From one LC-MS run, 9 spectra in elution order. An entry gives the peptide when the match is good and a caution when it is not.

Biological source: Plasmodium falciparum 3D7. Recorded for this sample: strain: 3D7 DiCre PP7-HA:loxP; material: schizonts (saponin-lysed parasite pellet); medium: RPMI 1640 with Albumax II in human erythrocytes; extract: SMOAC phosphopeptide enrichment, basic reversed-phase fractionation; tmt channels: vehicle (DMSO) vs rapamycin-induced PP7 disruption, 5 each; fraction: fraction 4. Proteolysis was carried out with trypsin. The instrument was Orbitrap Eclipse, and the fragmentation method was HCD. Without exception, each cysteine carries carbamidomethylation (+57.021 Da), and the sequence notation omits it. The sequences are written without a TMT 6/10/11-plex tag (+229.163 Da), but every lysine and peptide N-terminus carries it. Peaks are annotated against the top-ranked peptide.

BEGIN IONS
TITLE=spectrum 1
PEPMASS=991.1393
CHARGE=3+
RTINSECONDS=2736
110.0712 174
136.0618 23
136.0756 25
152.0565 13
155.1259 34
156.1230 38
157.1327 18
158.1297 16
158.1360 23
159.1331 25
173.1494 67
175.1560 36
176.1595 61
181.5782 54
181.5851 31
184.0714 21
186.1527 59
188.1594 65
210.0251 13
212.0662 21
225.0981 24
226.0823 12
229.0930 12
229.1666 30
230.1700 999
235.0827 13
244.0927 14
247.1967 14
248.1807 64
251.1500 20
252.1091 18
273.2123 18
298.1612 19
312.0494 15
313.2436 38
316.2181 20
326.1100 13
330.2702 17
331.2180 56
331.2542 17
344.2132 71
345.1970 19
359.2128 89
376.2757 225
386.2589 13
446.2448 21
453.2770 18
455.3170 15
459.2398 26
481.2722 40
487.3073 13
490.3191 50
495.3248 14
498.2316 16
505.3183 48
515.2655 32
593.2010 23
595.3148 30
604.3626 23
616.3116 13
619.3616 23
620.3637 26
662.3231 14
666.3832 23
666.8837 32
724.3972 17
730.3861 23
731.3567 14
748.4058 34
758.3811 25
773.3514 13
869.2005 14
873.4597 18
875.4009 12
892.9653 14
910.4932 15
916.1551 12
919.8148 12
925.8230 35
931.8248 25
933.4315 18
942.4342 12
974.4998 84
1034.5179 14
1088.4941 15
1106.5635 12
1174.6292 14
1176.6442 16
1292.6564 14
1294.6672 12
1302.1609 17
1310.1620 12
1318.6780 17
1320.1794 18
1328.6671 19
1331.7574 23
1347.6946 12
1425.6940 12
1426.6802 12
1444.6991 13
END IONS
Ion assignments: cleaved tag (230.1700), y1 (376.2757), b1 (359.2128), y6 (974.4998), a1 (331.2180), y2 (505.3183), y4 (748.4058), y7 2+ iso1 (666.8837), b3-H3PO4 (515.2655), y3 iso1 (620.3637), y7 (1331.7574), y3 (619.3616), y7 2+ (666.3832), b2 (446.2448), y2-H2O (487.3073), b5-H3PO4 (773.3514), y12-NH3 2+ (1106.5635)
Assignment: ESS[Phospho]EET[Phospho]KDDKPEENEK as its M+1 isotope
Match probability: 95%

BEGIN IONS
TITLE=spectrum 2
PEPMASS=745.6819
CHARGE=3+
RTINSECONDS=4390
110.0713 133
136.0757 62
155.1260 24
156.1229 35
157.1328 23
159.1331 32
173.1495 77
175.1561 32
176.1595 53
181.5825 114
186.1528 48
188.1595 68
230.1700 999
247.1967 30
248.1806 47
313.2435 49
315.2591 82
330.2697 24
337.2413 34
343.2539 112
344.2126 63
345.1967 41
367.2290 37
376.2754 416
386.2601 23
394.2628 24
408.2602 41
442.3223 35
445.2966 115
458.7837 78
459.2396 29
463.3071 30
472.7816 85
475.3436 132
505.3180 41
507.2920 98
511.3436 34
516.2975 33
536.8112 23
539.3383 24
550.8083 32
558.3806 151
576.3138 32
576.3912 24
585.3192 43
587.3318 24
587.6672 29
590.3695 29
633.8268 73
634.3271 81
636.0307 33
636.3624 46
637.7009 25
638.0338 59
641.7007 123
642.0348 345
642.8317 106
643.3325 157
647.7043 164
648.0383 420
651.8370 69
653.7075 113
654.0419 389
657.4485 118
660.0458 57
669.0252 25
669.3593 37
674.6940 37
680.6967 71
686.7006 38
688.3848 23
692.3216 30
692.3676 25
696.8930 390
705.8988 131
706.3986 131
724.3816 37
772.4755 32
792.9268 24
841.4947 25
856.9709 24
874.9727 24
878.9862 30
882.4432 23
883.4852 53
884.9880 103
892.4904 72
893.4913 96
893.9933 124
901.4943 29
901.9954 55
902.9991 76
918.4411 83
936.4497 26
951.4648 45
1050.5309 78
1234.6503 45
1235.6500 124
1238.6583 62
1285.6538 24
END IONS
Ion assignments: none
Assignment: none found

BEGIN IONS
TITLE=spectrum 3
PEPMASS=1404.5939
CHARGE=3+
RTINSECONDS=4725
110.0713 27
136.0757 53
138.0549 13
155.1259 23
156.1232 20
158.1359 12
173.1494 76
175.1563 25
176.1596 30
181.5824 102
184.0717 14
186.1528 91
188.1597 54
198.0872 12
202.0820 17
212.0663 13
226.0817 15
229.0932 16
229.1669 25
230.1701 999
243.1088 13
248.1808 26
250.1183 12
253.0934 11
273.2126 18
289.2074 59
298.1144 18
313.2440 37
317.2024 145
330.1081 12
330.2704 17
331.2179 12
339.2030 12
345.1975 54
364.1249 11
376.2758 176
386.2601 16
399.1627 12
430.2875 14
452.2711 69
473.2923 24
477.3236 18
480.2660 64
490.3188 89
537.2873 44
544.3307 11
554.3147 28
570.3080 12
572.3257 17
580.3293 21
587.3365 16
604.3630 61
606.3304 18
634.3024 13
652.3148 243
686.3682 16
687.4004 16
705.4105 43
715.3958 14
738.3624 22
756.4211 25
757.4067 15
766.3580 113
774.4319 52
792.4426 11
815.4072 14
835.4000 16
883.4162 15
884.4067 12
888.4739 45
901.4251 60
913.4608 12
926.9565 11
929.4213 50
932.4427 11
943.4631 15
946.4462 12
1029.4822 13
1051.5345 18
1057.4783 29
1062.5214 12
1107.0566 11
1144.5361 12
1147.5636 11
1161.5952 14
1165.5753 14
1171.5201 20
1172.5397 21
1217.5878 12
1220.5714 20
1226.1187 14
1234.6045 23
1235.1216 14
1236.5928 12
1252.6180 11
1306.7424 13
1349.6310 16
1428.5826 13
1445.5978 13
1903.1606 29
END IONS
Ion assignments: cleaved tag (230.1701), b4 (652.3148), y1 (376.2758), b1 (317.2024), b5 (766.3580), y2 (490.3188), a2 (452.2711), b2 (480.2660), y3 (604.3630), a6 (901.4251), a1 (289.2074), immonium Y (136.0757), y5-H3PO4 (774.4319), b6 (929.4213), y6-H3PO4 (888.4739), b3 (537.2873), y4 (705.4105), b7 (1057.4783), y2-NH3 (473.2923), a5 (738.3624), b8 (1171.5201), y7-H3PO4 (1051.5345), y4-H2O (687.4004), y3-NH3 (587.3365), y8-H3PO4 (1165.5753), int. KNEN (715.3958), b4-H2O (634.3024), a7 (1029.4822), b10-NH3 (1428.5826), b10 (1445.5978)
Assignment: SYGDNYQNCNVS[Phospho]EKNENINS[Phospho]NYNS[Phospho]TNNK
Match probability: 90%

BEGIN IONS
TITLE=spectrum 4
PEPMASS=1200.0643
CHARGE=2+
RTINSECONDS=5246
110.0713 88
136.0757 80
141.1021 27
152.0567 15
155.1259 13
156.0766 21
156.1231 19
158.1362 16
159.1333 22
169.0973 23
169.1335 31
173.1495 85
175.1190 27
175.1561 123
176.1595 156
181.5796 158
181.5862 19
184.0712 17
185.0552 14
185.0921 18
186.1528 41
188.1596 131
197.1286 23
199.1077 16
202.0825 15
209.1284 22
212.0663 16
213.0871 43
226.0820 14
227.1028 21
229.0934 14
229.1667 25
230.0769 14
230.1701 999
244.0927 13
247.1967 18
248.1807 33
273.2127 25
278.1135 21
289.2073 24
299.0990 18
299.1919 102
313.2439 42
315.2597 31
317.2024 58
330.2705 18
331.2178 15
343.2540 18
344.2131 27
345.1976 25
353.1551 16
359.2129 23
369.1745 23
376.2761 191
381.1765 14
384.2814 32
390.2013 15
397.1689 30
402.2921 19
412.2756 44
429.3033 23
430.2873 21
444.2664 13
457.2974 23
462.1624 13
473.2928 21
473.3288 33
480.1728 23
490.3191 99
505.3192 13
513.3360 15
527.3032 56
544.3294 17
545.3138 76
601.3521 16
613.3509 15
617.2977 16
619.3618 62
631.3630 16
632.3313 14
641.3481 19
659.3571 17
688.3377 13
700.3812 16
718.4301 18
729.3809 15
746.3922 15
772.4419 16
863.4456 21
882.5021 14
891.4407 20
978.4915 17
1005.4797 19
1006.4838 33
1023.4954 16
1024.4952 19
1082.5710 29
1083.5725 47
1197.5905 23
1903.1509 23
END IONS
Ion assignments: cleaved tag (230.1701), y1 (376.2761), y2 (490.3191), immonium Y (136.0757), b3 (545.3138), y3 (619.3618), b1 (317.2024), b3-H2O (527.3032), b2-H2O (412.2756), a1 (289.2073), int. DNSY (480.1728), y2-NH3 (473.2928), b2 (430.2873), b6-H2O (891.4407), a2 (402.2921), b7 iso1 (1024.4952), b4-H2O (641.3481), b7-H2O (1005.4797), y4 (718.4301), b4 (659.3571), y3-H2O (601.3521), b7 (1023.4954), a4 (631.3630), b5 (746.3922)
Assignment: SLDNSYNVN[Deamidated]S[Phospho]NYVENK
Match probability: 25%
Lower-ranked matches: SLDNSYNVNS[Phospho]N[Deamidated]YVENK 25%; SLDNSYNVNS[Phospho]NYVENK as its M+1 isotope 15%; SLDNS[Phospho]YNVNSNYVENK as its M+1 isotope 10%

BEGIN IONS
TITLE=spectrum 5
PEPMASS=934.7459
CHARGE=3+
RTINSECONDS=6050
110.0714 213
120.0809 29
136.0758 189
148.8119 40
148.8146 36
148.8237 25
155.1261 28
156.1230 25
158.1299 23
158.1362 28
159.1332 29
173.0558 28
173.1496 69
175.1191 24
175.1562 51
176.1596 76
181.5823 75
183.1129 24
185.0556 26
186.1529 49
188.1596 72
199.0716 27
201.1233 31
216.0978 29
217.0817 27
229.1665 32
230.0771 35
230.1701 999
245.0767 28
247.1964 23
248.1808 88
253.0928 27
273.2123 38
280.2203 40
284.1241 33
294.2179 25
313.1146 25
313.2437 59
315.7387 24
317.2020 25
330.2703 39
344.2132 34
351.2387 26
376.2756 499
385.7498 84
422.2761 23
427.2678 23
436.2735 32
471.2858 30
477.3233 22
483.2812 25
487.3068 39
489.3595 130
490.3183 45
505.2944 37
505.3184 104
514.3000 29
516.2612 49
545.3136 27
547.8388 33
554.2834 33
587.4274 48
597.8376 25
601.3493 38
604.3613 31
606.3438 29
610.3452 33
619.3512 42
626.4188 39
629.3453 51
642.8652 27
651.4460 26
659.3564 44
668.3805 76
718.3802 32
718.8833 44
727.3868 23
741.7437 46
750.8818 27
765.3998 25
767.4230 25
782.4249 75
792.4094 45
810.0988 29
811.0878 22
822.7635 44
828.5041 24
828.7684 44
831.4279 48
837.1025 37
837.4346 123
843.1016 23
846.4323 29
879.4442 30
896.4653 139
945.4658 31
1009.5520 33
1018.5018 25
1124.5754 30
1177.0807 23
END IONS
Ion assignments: cleaved tag (230.1701), y1 (376.2756), immonium Y (136.0758), y5 (896.4653), y2 (505.3184), b3-H3PO4 2+ (385.7498), y3 (668.3805), y4 (782.4249), b1 (587.4274), y2-H2O (487.3068), y7-NH3 2+ (554.2834), y6 (1009.5520), b4-H3PO4 2+ (436.2735), y7 (1124.5754), y5-NH3 (879.4442), b2 2+ (351.2387), b1 2+ (294.2179), y4-NH3 (765.3998)
Assignment: KNS[Phospho]TS[Phospho]S[Phospho]IDM[Oxidation]DINNYEK
Match probability: 80%
Lower-ranked matches: KNS[Phospho]T[Phospho]SS[Phospho]IDM[Oxidation]DINNYEK 5%; KNS[Phospho]T[Phospho]S[Phospho]SIDM[Oxidation]DINNYEK 5%

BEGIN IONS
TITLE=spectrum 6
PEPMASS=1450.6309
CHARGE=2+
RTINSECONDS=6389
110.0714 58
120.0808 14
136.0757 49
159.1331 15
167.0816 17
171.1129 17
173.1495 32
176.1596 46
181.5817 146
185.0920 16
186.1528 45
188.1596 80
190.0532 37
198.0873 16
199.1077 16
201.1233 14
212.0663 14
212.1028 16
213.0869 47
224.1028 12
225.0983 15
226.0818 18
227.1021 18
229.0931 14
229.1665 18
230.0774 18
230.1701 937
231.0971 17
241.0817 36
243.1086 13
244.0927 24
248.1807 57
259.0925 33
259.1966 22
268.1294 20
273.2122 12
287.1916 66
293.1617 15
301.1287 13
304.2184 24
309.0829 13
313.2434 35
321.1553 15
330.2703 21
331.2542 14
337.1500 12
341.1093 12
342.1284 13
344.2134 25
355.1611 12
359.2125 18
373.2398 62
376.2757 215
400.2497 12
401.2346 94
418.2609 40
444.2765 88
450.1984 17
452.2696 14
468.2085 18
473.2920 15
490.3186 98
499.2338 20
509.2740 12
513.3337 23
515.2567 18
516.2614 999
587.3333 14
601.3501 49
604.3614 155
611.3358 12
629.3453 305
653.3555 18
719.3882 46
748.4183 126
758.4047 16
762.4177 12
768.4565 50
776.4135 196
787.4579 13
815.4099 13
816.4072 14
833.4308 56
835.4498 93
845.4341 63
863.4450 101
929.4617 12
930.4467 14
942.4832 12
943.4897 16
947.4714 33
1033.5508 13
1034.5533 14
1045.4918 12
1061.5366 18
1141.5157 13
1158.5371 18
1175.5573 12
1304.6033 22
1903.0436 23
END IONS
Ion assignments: b3 (516.2614), cleaved tag (230.1701), b4 (629.3453), y1 (376.2757), b5 (776.4135), y3 (604.3614), a5 (748.4183), b6 (863.4450), y2 (490.3186), b2 (401.2346), a6 (835.4498), b1 (287.1916), b6-H2O (845.4341), a2 (373.2398), y5 (833.4308), a4 (601.3501), y4 (719.3882), y6 (947.4714), int. EN (244.0927), y9 (1304.6033), a1 (259.1966), b3-NH3 (499.2338), int. ND (230.0774), y8-NH3 (1158.5371), int. EN-H2O (226.0818), b8 (1061.5366), int. PT-CO (171.1129), int. SP-H2O (167.0816), b5-H2O (758.4047), int. PT (199.1077), int. SP (185.0920), b7-H2O iso1 (943.4897), y2-NH3 (473.2920), y3-NH3 (587.3333), a8 iso1 (1034.5533), int. NN (229.0931), y6-NH3 (930.4467), immonium F (120.0808), y5-NH3 (816.4072), a8 (1033.5508), y6-H2O (929.4617), b7-H2O (942.4832), y8 (1175.5573), b4-H2O (611.3358)
Assignment: GNDLFSPTS[Phospho]SS[Phospho]IENNNNDNNK as its M+1 isotope
Match probability: 20%
Lower-ranked matches: GNDLFSPTS[Phospho]S[Phospho]SIENNNNDNNK as its M+1 isotope 20%; GNDLFSPTSS[Phospho]S[Phospho]IENNNNDNNK as its M+1 isotope 15%; GNDLFSPT[Phospho]SSS[Phospho]IENNNNDNNK as its M+1 isotope 10%

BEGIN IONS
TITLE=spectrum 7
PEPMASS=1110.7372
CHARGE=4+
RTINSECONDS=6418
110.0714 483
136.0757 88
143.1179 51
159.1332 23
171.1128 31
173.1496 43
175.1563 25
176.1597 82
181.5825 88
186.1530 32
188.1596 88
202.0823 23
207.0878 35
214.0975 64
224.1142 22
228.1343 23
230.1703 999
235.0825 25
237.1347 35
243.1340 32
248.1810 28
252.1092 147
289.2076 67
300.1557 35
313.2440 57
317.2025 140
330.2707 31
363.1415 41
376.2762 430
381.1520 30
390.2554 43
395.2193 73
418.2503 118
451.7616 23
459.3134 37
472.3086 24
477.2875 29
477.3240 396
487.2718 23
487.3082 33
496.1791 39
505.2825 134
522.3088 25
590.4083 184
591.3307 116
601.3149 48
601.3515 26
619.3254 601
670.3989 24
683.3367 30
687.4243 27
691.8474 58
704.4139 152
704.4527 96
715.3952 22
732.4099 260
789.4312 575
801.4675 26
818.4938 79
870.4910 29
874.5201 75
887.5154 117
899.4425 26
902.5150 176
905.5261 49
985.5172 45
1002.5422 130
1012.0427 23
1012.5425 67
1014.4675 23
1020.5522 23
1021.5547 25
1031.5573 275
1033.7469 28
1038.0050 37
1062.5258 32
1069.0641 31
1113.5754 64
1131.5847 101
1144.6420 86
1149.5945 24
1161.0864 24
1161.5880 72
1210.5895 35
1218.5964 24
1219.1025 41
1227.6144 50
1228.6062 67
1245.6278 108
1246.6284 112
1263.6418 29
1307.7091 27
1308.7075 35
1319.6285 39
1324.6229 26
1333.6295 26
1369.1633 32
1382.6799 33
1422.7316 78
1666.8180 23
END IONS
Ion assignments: none
Assignment: no confident match

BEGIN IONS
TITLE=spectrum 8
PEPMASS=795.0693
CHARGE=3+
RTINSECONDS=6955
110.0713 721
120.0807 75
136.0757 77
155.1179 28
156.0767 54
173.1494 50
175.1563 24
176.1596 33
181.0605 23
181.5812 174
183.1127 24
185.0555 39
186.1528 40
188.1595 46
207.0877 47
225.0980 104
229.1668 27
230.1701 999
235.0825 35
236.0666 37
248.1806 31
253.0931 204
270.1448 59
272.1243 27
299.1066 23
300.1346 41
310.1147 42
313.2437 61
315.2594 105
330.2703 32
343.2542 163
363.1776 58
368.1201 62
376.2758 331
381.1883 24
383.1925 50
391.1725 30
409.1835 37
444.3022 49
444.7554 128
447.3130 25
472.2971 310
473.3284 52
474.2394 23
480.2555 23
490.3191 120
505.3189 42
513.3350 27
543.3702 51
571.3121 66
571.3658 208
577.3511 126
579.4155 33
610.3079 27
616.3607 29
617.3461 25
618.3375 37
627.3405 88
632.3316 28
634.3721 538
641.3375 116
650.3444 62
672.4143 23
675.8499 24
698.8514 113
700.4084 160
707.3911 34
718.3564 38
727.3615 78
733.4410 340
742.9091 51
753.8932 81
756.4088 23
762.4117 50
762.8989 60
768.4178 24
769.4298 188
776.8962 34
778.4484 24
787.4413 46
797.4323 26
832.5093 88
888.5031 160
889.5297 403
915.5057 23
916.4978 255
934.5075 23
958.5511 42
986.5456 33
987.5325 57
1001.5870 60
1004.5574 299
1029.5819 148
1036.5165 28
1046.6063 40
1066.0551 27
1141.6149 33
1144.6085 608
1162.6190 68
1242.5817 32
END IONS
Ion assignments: cleaved tag (230.1701), immonium H (110.0713), b8-H3PO4 (1144.6085), y4 (634.3721), y7 (889.5297), y5 (733.4410), y1 (376.2758), b2 (472.2971), y8 (1004.5574), b6-H3PO4 (916.4978), b3 (571.3658), int. DH (253.0931), b5-H3PO4 (769.4298), b1 (343.2542), b4 (700.4084), b7-H3PO4 (1029.5819), y3 (577.3511), y2 (490.3191), b9-H3PO4 2+ (641.3375), b10-H3PO4 2+ (698.8514), a1 (315.2594), int. DH-CO (225.0980), y6 (832.5093), b11-H3PO4 2+ (727.3615), immonium F (120.0807), y9 2+ (571.3121), int. DHN[Deamidated] (368.1201), y8-NH3 (987.5325), a3 (543.3702), p-H3PO4 3+ (762.4117), a2 (444.3022), int. HN[Deamidated]G (310.1147), int. HN[Deamidated]GV (409.1835), b12-H3PO4 2+ (776.8962), y9 (1141.6149), y8-H2O (986.5456), b8 (1242.5817), y4-H2O (616.3607), int. N[Deamidated]GV (272.1243), y4-NH3 (617.3461), a4 (672.4143)
Assignment: IEVES[Phospho]FLDHN[Deamidated]GVVGSNK
Match probability: 90%

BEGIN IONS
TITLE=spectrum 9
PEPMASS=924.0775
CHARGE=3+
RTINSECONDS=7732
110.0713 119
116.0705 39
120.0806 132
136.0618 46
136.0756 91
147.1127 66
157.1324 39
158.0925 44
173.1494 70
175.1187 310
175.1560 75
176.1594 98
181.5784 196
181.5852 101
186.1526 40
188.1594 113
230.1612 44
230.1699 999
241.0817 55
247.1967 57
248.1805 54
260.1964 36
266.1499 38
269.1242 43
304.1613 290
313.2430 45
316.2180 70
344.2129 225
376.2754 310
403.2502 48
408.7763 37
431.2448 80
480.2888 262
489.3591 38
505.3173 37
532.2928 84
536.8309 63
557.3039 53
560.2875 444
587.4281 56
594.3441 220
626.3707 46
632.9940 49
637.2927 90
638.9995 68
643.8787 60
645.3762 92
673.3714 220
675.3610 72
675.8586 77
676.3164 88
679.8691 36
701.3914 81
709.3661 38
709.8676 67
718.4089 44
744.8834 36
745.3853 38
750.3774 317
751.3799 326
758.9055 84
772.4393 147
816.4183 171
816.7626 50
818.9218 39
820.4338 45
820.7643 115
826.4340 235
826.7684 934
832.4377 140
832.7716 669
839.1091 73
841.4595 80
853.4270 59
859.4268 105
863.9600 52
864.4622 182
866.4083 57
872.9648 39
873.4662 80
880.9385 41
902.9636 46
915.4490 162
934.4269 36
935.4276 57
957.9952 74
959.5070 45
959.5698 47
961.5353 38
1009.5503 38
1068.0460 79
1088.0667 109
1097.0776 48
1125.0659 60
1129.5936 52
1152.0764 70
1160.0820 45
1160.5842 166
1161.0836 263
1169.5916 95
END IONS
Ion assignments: cleaved tag (230.1699), b3 (560.2875), y6 (750.3774), y1 (175.1187), y2 (304.1613), b1 (344.2129), b4 (673.3714), b5 (772.4393), immonium F (120.0806), a4 (645.3762), y5 (637.2927), a3 (532.2928), b2 (431.2448), b6-H3PO4 (841.4595), a1 (316.2180), a2 (403.2502), y1-NH3 (158.0925), y8-H3PO4 (934.4269)
Assignment: NSEIVS[Phospho]FAS[Phospho]GKS[Phospho]DIGFEER
Match probability: 95%